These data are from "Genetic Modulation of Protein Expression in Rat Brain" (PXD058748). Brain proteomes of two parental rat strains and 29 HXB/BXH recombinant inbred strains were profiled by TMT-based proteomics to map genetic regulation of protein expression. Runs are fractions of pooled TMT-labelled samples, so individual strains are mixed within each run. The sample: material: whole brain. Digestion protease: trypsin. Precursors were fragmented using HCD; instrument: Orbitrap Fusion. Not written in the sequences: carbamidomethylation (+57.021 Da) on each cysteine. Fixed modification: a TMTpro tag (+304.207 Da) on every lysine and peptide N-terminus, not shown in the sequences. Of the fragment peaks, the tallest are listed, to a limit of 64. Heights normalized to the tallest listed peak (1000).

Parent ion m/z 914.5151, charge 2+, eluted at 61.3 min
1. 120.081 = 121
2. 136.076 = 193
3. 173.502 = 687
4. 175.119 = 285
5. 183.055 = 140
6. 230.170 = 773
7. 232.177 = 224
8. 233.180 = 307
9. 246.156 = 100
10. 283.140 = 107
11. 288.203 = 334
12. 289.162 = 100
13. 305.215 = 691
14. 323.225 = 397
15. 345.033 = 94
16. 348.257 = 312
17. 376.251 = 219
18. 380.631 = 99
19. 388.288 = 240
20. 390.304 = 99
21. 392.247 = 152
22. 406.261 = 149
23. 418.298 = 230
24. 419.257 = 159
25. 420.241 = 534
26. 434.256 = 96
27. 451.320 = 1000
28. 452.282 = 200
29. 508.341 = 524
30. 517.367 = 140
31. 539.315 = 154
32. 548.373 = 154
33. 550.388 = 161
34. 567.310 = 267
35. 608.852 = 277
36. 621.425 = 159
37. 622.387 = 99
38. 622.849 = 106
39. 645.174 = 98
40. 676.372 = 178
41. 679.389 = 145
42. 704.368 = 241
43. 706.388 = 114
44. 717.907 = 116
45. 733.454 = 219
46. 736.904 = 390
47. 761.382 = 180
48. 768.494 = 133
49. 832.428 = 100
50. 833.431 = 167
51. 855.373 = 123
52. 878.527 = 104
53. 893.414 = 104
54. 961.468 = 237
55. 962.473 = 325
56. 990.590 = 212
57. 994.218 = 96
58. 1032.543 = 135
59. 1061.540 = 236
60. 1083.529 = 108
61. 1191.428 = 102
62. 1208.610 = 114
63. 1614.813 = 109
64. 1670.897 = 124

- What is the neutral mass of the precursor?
  M = (m/z − 1.00728) × 2 = 1827.016 Da.

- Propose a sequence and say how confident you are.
  DFHQEVFLGK
Posterior probability: 99%

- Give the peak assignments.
  120.081 immonium F | 305.215 tag ion | 392.247 a1 | 420.241 b1 | 451.320 y1 | 508.341 y2 | 539.315 a2 | 567.310 b2 | 621.425 y3 | 622.849 y8-NH3²⁺ | 676.372 a3 | 704.368 b3 | 768.494 y4 | 832.428 b4 | 961.468 b5

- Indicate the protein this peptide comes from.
  45 kDa calcium-binding protein (Sdf4, Q91ZS3), residues 75 to 84.

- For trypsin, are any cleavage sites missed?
  No.

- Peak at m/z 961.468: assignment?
  Ion b5 is the peak at m/z 961.468: the first 5 residues (DFHQE), charge 1+.

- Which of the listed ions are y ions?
  y1, y2, y3 and y4.